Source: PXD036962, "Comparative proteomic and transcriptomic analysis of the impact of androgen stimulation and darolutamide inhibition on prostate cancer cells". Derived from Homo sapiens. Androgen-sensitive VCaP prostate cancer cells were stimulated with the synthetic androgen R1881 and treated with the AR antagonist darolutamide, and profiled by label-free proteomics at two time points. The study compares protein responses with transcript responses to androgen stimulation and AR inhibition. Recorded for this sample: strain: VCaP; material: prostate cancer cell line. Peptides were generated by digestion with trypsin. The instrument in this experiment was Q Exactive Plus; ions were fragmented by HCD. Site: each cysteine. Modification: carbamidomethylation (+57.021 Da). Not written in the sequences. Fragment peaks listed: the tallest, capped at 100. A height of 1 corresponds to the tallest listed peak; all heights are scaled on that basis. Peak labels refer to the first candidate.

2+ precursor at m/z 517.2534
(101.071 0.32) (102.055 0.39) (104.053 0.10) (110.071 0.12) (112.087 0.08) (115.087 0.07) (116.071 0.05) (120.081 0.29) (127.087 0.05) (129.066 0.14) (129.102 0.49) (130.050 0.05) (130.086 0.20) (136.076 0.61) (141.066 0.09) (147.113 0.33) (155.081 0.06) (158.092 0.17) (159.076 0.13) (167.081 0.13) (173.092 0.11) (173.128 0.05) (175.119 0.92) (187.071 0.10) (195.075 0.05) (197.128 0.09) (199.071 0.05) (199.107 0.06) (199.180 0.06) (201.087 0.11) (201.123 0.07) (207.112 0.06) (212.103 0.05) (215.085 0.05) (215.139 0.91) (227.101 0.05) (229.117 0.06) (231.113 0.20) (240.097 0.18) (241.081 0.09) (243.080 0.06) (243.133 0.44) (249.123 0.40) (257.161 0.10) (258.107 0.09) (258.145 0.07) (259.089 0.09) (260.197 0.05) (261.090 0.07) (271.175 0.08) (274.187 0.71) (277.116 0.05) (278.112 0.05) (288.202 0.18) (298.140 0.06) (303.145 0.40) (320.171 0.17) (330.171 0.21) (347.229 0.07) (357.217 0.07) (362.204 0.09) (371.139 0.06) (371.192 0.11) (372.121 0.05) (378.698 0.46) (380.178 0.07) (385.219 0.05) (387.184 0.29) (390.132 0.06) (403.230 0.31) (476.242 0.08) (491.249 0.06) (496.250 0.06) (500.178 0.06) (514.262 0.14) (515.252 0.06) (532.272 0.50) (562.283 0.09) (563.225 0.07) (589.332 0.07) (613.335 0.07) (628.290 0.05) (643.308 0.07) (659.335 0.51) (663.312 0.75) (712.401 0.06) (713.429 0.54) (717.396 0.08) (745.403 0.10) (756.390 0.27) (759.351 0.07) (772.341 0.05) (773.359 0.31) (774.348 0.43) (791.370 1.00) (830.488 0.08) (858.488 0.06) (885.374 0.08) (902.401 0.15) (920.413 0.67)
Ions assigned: 175.119 y1 +R | 274.187 y2 +V | 403.230 y3 +E | 532.272 y4 +E | 663.312 y5 +M | 791.370 y6 +Q | 920.413 y7 +E | 243.133 b2 +IE | 371.192 b3 +Q | 158.092 y1-NH3 | 257.161 y2-NH3 | 385.219 y3-H2O | 514.262 y4-H2O | 773.359 y6-H2O | 774.348 y6-NH3 | 387.184 y6-H2O^2 | 902.401 y7-H2O | 215.139 a2 | 201.123 internal-EV-CO | 229.117 internal-EV | 240.097 internal-EQ-H2O | 243.080 internal-ME-H2O | 258.107 internal-EQ | 261.090 internal-ME | 372.121 internal-MEE-H2O | 390.132 internal-MEE | 101.071 imm Q | 102.055 imm E | 104.053 imm M | 112.087 imm R-NH3
Rank 1: IEQMEEVR (prob. 0.99)
Mods: none | Elemental formula: C42H72N12O16S | Monoisotopic mass: 1032.4910 Da | Share of listed intensity explained: 51% | Backbone bonds with an ion: 7 of 7 | Source protein: Nischarin (NISCH, Q9Y2I1) | Protein positions: 389-396 | Protein's organism: Homo sapiens | Measured neutral mass: 1032.492 Da